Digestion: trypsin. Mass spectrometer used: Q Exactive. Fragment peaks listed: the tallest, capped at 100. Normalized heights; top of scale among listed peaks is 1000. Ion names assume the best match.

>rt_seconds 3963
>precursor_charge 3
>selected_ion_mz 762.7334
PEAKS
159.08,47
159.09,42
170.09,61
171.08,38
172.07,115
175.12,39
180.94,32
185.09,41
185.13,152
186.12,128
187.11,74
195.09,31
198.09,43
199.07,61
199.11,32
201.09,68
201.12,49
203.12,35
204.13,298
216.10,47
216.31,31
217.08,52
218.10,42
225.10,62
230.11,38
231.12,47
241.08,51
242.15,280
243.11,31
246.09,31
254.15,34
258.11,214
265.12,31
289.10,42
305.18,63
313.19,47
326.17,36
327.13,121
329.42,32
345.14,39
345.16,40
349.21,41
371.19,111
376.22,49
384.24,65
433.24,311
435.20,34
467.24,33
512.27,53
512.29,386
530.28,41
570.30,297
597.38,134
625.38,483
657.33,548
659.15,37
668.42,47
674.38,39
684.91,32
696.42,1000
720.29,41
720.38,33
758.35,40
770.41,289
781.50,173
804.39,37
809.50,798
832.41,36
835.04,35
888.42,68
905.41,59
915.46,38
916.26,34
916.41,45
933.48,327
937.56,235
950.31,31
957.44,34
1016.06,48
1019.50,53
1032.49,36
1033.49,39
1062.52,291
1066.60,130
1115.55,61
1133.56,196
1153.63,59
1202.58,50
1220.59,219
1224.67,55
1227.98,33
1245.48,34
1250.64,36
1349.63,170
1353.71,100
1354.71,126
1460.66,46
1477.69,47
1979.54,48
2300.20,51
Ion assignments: 204.13 -> y_2 | 305.18 -> y_3 | 376.22 -> y_4 | 433.24 -> y_5 | 570.30 -> y_6 | 657.33 -> y_7 | 770.41 -> y_8 | 933.48 -> y_9 | 467.24 -> y_9++ | 1062.52 -> y_10 | 1133.56 -> y_11 | 1220.59 -> y_12 | 1349.63 -> y_13 | 1477.69 -> y_14 | 384.24 -> b_3 | 512.29 -> b_4 | 625.38 -> b_5 | 696.42 -> b_6 | 809.50 -> b_7 | 937.56 -> b_8 | 1066.60 -> b_9 | 1153.63 -> b_10 | 1224.67 -> b_11 | 1353.71 -> b_12 | 186.12 -> y_2-H2O | 187.11 -> y_2-NH3 | 915.46 -> y_9-H2O | 1115.55 -> y_11-H2O | 1202.58 -> y_12-H2O | 1460.66 -> y_14-NH3 | 597.38 -> a_5 | 668.42 -> a_6 | 781.50 -> a_7 | 159.08 -> internal SA | 185.13 -> internal IA | 195.09 -> internal HG | 199.07 -> internal ES-H2O | 201.09 -> internal AE | 201.12 -> internal LS | 217.08 -> internal ES | 225.10 -> internal SH | 230.11 -> internal GAT | 242.15 -> internal QI | 258.11 -> internal QE | 313.19 -> internal QIA | 327.13 -> internal QES-H2O | 345.14 -> internal QES | 371.19 -> internal LQE | 1354.71 -> b_12 M+1
ID: RQVQIALQESAEYLSHGATGK
Estimated confidence: 99%
Runners-up: none
Mods: none; Elemental formula: C98H160N30O33; Calculated monoisotopic mass: 2285.1764 Da; Precursor error: +0.9 ppm; Matched intensity: 80%; Bond coverage: 17 of 20; Residues the ladder does not order: R1-V3, G20-K21